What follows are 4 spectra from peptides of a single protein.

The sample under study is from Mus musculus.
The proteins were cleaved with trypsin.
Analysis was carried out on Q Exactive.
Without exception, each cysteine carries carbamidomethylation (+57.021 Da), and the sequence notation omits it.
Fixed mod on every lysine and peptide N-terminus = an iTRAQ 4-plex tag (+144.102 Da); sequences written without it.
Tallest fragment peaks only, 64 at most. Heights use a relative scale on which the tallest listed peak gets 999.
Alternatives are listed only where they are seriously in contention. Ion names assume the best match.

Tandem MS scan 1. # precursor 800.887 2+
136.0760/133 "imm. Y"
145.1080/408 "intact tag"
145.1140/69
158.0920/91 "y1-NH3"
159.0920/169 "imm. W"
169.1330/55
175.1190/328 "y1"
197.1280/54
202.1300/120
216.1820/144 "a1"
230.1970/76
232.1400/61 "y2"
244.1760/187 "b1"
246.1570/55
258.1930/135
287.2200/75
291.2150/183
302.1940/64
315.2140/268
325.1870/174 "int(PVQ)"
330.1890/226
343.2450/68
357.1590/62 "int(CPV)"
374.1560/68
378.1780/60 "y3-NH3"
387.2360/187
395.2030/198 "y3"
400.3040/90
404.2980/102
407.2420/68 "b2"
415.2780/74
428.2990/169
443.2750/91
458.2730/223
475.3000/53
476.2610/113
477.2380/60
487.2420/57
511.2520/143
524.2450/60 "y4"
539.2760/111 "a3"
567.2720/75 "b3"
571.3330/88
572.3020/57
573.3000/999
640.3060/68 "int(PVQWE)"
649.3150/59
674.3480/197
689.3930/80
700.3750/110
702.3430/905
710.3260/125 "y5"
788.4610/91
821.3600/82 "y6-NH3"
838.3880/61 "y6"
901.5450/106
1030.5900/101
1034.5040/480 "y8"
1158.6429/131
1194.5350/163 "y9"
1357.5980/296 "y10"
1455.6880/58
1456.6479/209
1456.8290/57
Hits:
1) VYCPVQWEYGR - almost certain

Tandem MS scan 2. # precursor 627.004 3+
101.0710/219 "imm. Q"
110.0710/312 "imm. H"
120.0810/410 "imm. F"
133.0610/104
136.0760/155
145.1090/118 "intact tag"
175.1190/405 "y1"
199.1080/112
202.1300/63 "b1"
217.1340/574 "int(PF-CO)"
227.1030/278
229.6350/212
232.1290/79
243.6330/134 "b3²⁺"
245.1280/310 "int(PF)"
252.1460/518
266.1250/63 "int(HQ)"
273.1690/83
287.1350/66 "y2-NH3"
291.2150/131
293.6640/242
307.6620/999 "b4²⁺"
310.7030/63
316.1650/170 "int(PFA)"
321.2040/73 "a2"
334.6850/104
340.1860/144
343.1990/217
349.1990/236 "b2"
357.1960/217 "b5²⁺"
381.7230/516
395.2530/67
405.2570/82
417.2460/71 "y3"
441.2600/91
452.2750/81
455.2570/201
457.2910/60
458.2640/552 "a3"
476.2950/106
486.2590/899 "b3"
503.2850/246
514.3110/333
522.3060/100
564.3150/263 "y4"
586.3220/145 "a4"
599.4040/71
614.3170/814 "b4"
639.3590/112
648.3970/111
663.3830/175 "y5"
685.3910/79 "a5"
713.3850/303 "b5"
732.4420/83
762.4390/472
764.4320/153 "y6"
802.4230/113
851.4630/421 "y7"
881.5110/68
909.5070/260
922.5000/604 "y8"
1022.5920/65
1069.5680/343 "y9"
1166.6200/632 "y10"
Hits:
1) GFHQVPFASTVFIER - almost certain

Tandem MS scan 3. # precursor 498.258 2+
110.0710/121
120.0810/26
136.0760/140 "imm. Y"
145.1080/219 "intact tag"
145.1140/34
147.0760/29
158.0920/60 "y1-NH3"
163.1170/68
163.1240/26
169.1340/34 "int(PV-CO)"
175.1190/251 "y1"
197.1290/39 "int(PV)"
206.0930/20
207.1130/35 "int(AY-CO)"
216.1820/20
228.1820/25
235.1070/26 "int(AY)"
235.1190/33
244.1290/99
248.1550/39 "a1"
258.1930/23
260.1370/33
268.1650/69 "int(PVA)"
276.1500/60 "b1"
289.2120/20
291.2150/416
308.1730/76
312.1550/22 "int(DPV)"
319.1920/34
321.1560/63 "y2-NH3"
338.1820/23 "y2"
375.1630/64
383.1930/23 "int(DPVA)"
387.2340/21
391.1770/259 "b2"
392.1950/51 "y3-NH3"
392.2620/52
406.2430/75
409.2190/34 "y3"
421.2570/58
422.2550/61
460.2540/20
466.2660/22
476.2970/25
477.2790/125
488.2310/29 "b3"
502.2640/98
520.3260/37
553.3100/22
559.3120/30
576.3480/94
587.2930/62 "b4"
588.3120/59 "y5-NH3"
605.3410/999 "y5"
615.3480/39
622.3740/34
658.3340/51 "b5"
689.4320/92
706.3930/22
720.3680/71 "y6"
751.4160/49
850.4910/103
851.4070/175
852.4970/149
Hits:
1) MDPVAYR - almost certain

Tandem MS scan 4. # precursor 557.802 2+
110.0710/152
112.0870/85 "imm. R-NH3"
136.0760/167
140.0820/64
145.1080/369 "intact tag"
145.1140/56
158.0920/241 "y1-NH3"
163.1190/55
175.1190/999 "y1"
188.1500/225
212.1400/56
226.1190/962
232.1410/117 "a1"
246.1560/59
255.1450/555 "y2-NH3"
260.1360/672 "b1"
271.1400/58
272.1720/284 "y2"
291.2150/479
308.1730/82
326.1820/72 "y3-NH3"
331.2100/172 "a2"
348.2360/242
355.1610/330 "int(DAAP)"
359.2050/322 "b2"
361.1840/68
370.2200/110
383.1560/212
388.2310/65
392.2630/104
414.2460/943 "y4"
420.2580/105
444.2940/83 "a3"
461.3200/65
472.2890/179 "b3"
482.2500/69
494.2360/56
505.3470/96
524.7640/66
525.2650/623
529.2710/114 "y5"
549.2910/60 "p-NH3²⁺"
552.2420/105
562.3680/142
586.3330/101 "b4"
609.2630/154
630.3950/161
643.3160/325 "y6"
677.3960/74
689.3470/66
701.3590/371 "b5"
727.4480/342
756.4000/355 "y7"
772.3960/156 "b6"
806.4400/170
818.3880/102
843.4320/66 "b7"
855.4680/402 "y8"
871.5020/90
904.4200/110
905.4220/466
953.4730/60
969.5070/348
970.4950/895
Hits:
1) DVLNDAAPR - almost certain

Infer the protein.
Glutamine--tRNA ligase (Qars1, Q8BML9).

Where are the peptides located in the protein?
MDPVAYR (413-419), VYCPVQWEYGR (476-486), DVLNDAAPR (559-567), GFHQVPFASTVFIER (602-616).

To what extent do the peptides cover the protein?
Of the 775 residues in the protein, the peptides cover 42, or 5%.